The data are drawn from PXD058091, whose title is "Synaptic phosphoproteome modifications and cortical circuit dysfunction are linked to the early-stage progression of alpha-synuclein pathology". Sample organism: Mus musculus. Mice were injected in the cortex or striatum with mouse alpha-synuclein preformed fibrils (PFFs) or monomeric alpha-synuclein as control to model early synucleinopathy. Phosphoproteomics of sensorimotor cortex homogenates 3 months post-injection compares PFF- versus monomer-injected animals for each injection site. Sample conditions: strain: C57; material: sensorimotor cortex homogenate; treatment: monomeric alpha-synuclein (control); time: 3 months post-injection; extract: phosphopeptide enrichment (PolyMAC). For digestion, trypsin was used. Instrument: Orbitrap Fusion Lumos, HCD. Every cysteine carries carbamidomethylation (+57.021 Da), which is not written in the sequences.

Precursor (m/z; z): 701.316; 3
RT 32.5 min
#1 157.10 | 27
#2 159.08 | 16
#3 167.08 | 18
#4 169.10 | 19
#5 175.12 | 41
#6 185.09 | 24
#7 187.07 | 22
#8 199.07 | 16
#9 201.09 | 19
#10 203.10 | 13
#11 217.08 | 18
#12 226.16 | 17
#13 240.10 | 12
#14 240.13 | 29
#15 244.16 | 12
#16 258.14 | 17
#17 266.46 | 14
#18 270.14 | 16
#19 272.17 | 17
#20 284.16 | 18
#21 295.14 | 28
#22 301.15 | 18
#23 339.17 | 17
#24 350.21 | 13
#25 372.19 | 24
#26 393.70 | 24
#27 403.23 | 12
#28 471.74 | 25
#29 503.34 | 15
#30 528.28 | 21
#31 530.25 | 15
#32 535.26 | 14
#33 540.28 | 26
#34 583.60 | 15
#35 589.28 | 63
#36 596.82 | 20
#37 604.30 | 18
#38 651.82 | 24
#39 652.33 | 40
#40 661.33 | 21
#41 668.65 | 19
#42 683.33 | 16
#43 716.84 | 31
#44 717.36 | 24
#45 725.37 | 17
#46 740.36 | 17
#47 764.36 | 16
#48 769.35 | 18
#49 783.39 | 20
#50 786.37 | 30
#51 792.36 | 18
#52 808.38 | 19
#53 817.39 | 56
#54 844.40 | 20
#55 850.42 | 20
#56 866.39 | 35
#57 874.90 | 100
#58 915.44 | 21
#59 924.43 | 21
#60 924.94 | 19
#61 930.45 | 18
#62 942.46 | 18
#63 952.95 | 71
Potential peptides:
- VGVDS[+79.9663]DQEHLGVPDNERR (very high, 99%)
Modified residues: phosphorylation on S5
Monoisotopic mass: 2100.9226 Da
Cleavages seen: 9 of 17
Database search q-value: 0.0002
Taxon: Mus musculus
Residues whose order the peaks leave open: V1-G2, V3-D4, S5-D6, G11-V12, P13-R17
Assigned peaks:
b2 157.10
y1 175.12
y6 2+ 393.70
y8 2+ 471.74
y9 2+ 528.28
y10 2+ 596.82
y11-H2O 2+ 652.33
y11 2+ 661.33
precursor-H3PO4 3+ 668.65
y12-NH3 2+ 716.84
y12 2+ 725.37
y6-NH3 769.35
y6 786.37
y14-H3PO4 2+ 817.39
y14 2+ 866.39
y15-H3PO4 2+ 874.90
b17-H3PO4 2+ 915.44
y16-H3PO4 2+ 924.43
y17-H3PO4 2+ 952.95